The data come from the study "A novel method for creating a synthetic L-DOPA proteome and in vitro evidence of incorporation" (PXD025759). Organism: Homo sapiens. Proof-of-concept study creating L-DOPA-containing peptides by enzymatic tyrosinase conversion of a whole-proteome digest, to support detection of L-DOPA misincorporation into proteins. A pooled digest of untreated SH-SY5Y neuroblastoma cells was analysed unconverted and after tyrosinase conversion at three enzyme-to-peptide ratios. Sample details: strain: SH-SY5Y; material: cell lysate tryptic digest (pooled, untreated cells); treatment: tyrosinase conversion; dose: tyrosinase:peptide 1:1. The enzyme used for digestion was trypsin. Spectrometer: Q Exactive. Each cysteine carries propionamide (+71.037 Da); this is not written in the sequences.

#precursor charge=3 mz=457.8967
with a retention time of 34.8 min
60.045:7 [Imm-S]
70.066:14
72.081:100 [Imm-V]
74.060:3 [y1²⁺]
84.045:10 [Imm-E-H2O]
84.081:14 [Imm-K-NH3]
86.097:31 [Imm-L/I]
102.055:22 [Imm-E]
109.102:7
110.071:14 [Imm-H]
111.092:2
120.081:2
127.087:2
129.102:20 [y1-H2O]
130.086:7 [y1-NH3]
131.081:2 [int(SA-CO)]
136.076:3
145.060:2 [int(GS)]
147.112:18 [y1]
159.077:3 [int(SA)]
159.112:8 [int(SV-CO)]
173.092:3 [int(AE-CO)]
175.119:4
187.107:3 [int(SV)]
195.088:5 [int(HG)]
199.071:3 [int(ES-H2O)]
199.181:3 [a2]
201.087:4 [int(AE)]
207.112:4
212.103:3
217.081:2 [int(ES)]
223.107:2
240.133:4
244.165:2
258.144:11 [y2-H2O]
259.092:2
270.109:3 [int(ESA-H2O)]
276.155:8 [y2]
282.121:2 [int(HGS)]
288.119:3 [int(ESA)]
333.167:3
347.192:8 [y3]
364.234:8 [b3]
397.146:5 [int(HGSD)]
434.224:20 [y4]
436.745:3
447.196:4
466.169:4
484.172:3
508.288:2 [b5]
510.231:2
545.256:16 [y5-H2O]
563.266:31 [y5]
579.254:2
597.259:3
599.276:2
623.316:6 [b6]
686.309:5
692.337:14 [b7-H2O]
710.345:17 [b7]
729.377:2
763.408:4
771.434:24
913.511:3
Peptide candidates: {"IIHGSDSVESAEK": "99%"}
Chemical formula: C57H94N16O23
Backbone bonds with an ion: 9 of 12
From protein: Nucleoside diphosphate kinase A (NME1, P15531)
Residues: 116-128
Measured neutral mass: 1370.668 Da
Residues the ladder does not order: I1-H3, G4-S5